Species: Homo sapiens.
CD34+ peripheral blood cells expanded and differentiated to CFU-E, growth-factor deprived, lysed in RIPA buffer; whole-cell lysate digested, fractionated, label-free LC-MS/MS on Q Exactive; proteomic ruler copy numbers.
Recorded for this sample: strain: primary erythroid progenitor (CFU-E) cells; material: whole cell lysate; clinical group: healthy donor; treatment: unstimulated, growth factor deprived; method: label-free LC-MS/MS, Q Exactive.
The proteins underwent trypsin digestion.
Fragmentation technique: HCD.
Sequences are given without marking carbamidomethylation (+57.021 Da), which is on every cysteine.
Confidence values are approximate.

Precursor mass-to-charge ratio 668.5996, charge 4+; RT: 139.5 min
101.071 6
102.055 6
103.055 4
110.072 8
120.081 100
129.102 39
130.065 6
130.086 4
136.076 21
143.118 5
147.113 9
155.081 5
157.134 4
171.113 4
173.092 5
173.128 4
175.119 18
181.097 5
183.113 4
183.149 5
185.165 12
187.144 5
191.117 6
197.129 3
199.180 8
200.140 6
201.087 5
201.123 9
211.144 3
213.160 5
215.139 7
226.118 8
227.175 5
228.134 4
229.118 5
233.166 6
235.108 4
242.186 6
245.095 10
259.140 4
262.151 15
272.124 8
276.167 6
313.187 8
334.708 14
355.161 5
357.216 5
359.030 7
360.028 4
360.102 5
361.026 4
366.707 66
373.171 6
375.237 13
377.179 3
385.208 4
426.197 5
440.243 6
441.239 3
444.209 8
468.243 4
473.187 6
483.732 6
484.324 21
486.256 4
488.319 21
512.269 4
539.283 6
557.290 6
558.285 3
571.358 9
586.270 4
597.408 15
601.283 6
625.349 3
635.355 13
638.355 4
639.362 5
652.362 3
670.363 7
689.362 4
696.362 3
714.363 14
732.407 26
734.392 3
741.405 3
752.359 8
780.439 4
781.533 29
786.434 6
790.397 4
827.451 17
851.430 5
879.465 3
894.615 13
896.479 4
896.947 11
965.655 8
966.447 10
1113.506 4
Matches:
1) LKDEDLLPSKYFEVDFPM(ox)IVTR	firm
Mods: oxidation on M18
Chemical formula: C123H191N27O37S
Intensity explained: 54%
Bond coverage: 13 of 21
Source protein: Leucine carboxyl methyltransferase 1 (LCMT1, Q9UIC8)
Protein positions: 108-129
Neutral mass: 2670.369 Da
Ions assigned: 120.081 [imm F], 366.707 [y6^2], 732.407 [y6], 136.076 [imm Y], 488.319 [y4], 175.119 [y1], 827.451 [b7], 714.363 [b6], 334.708 [y6-CH4SO^2], 375.237 [y3], 635.355 [y5], 185.165 [int IV-CO], 896.947 [b15^2], 245.095 [int PM(ox)], 201.123 [int VT], 571.358 [y5-CH4SO], 199.180 [int LL-CO], 313.187 [int PSK], 752.359 [int PSKYFE], 601.283 [b5], 276.167 [y2], 473.187 [int DEDL], 242.186 [b2], 102.055 [imm E], 440.243 [y7^2], 360.102 [int DED], 213.160 [int IV], 357.216 [b3], 227.175 [int LL], 183.149 [int LP-CO], 229.118 [int DL], 486.256 [b4], 173.128 [int VT-CO], 259.140 [y2-NH3], 468.243 [b4-H2O], 183.113 [int VT-H2O], 696.362 [b6-H2O], 211.144 [int LP]
Likely co-fragmented peptide: ATAEALLALPVLR (2+, m/z 669.41): 173.092 [b2], 373.171 [b4], 444.209 [b5], 484.324 [y4], 557.290 [b6], 597.408 [y5], 781.533 [y7], 894.615 [y8], 965.655 [y9]